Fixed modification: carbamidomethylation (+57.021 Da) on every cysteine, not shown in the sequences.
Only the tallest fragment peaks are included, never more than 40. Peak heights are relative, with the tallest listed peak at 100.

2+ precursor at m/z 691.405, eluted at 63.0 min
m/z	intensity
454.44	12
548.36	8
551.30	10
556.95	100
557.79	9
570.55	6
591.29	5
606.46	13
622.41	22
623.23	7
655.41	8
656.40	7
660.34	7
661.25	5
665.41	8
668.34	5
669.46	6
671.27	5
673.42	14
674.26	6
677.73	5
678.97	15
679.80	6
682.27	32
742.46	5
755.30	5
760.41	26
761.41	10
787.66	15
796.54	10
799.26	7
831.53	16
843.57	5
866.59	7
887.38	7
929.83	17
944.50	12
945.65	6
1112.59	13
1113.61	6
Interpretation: AVVPALAPDPYLR - 0.99
PTMs: none; Elemental formula: C65H104N16O17; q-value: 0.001
Peak assignments:
454.44	12	unknown
548.36	8	y4
551.30	10	b6
556.95	100	y10^2
557.79	9	unknown
570.55	6	unknown
591.29	5	unknown
606.46	13	y11^2
622.41	22	b7
623.23	7	b7 13C
655.41	8	unknown
656.40	7	unknown
660.34	7	unknown
661.25	5	unknown
665.41	8	unknown
668.34	5	unknown
669.46	6	unknown
671.27	5	unknown
673.42	14	unknown
674.26	6	unknown
677.73	5	unknown
678.97	15	unknown
679.80	6	unknown
682.27	32	prec-18^2
742.46	5	y6-18
755.30	5	unknown
760.41	26	y6
761.41	10	y6 13C
787.66	15	unknown
796.54	10	unknown
799.26	7	unknown
831.53	16	y7
843.57	5	unknown
866.59	7	unknown
887.38	7	unknown
929.83	17	unknown
944.50	12	y8
945.65	6	y8 13C
1112.59	13	y10
1113.61	6	y10 13C

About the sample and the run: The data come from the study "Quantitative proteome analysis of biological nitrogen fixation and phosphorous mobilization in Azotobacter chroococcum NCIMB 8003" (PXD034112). Conditions of this sample: organism: Azotobacter chroococcum; strain: NCIMB 8003; material: cells. Proteolysis was carried out with trypsin. Which instrument and fragmentation? Orbitrap Fusion and CID. The fragment scans are low resolution (about ±0.5 m/z).